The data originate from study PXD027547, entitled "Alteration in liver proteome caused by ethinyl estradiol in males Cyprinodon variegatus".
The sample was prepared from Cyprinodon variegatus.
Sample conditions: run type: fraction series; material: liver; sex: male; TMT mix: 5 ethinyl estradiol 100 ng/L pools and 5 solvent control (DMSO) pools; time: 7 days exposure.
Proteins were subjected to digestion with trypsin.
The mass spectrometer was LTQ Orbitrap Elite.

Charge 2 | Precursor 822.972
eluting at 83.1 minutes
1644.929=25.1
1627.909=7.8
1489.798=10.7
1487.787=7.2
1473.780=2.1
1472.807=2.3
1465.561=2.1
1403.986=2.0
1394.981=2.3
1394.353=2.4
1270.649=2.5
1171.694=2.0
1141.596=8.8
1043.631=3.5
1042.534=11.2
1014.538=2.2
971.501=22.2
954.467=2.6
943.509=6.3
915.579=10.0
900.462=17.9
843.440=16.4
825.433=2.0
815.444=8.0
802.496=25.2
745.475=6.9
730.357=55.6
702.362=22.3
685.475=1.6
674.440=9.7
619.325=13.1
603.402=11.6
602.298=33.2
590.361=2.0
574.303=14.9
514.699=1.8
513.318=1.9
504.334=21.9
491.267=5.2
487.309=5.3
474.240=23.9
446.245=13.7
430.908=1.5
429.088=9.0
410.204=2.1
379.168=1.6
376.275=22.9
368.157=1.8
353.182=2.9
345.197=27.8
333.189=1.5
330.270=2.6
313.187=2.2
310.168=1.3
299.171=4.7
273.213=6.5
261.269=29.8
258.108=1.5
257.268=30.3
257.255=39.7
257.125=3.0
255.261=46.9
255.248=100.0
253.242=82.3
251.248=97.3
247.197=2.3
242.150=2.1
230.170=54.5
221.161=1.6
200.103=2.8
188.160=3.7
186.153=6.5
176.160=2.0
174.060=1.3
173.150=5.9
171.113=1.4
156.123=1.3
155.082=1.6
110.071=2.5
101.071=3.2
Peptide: [+229.1629]-DEQQIGAAVQK[+229.1629] (0.99)
Monoisotopic mass: 1643.9248 Da
Share of listed intensity explained: 47%
Cleavages seen: 10 of 10
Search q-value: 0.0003
Peak labels: 101.071: immonium Q, 200.103: int GAA, 230.170: cleaved tag, 242.150: int IGA, 299.171: int QIG, 313.187: int IGAA, 345.197: b1, 376.275: y1, 446.245: a2, 474.240: b2, 487.309: y2-NH3, 504.334: y2, 574.303: a3, 602.298: b3, 603.402: y3, 674.440: y4, 702.362: a4, 730.357: b4, 745.475: y5, 802.496: y6, 815.444: a5, 825.433: b5-H2O, 843.440: b5, 900.462: b6, 915.579: y7, 943.509: a7, 954.467: b7-NH3, 971.501: b7, 1014.538: a8, 1042.534: b8, 1043.631: y8, 1141.596: b9, 1171.694: y9, 1644.929: parent